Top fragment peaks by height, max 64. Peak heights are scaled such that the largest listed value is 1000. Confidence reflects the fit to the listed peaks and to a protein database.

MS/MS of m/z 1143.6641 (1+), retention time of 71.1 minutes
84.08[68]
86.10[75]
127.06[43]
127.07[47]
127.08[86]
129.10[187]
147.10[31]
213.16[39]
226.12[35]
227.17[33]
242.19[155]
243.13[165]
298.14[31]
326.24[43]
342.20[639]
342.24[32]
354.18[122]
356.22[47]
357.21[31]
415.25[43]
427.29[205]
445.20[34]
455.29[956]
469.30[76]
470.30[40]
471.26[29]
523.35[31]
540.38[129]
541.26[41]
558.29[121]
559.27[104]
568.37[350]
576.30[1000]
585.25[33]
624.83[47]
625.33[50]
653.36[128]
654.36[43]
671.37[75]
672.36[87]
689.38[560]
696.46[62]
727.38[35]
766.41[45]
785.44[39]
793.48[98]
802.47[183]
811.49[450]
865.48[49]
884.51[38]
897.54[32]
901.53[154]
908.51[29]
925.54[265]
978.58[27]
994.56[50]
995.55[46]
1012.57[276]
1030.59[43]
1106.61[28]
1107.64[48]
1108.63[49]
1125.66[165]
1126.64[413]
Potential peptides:
- LEVIIKDNSL	confident
Chemical formula: C51H90N12O17 | Monoisotopic mass: 1142.6547 Da | Backbone bonds with an ion: 9 of 9 | Protein match: Cyclin-dependent kinase 7 (CDK7, P50613) | Taxon: Homo sapiens | Precursor neutral mass: 1142.657 Da
Annotated peaks:
- y5, 576.30
- b4, 455.29
- b3, 342.20
- y6, 689.38
- b7, 811.49
- p-17, 1126.64
- b5, 568.37
- b9, 1012.57
- b8, 925.54
- a4, 427.29
- y7, 802.47
- b2, 243.13
- IK internal, 242.19
- y8, 901.53
- a5, 540.38
- y5-18, 558.29
- y5-17, 559.27
- b7-18, 793.48
- y6-17, 672.36
- y6-18, 671.37
- imm(L/I), 86.10
- imm(K-17), 84.08
- b6, 696.46
- b9-18, 994.56
- b9-17, 995.55
- y9, 1030.59
- VII internal, 326.24
- IIKD internal, 470.30
- y7-17, 785.44
- VI internal, 213.16
- y8-17, 884.51
- KDNS internal, 445.20
- II internal, 227.17
- a8, 897.54
- IKD internal, 357.21
- IKDN internal, 471.26
- b8-17, 908.51

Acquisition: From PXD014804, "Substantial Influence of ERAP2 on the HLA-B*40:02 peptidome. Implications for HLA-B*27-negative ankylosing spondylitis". Species: Homo sapiens. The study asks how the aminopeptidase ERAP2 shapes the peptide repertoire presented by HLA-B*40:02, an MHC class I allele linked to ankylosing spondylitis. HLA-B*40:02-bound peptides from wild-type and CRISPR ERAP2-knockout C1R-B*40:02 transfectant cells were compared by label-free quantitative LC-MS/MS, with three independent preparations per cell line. Conditions of this sample: strain: HMy2.C1R transfected with HLA-B*40:02; material: B lymphoblastoid cells; extract: HLA class I-bound peptides (W6/32 immunoaffinity, acid elution). Undigested sample; no protease applied. Measured on Q Exactive (HCD).